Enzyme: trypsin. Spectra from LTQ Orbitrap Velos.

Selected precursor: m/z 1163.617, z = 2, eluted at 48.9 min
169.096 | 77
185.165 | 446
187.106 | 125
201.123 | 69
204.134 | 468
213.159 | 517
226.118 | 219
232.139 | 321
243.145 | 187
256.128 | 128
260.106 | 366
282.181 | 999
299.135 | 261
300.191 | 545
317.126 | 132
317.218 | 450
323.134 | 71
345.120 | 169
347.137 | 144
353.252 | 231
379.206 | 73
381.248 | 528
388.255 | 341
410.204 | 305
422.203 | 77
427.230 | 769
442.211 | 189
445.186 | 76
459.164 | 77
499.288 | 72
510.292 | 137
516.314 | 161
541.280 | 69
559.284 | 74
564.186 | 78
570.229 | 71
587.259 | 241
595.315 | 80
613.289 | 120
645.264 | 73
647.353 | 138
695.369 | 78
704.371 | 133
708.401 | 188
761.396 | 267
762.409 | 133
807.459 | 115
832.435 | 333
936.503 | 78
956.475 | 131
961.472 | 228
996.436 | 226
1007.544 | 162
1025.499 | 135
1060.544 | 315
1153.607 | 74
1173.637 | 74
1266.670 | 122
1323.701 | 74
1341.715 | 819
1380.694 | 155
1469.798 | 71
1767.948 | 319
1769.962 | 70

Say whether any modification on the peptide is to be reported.
Yes, this peptide has carbamidomethylation on C5.

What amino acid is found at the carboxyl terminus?
K (lysine).

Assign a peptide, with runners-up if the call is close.
VLSVC[+57.0215]PSNKPAIVEAGGMQALGK [secure]

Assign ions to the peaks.
m/z 282.181: b(3)-18
m/z 1341.715: y(14)
m/z 427.230: internal PSNK
m/z 300.191: b(3)
m/z 381.248: b(4)-18
m/z 213.159: b(2)
m/z 204.134: y(2)
m/z 317.218: y(3)
m/z 185.165: a(2)
m/z 260.106: internal VC[+57.0215]
m/z 388.255: y(4)
m/z 832.435: y(9)
m/z 1767.948: y(18)
m/z 1060.544: y(11)
m/z 761.396: y(8)
m/z 299.135: internal PSN
m/z 961.472: y(10)
m/z 243.145: internal NK
m/z 345.120: internal C[+57.0215]PS
m/z 516.314: y(5)
m/z 347.137: internal SVC[+57.0215]
m/z 647.353: y(6)
m/z 510.292: internal PAIVE
m/z 704.371: y(7)
m/z 317.126: internal GMQ
m/z 187.106: y(2)-17
m/z 595.315: internal PSNKPA
m/z 169.096: internal PA
m/z 459.164: internal C[+57.0215]PSN
m/z 1323.701: y(14)-18
m/z 1173.637: y(12)
m/z 559.284: b(5)
m/z 1153.607: b(11)
m/z 499.288: y(5)-17
m/z 1469.798: y(15)
m/z 541.280: b(5)-18
m/z 201.123: internal LS

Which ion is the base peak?
Peak m/z 282.181 -> b(3)-18: the first 3 residues (VLS), charge 1+ after loss of water.

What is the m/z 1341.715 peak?
m/z 1341.715, ion y(14), the last 14 residues (PAIVEAGGMQALGK), charge 1+.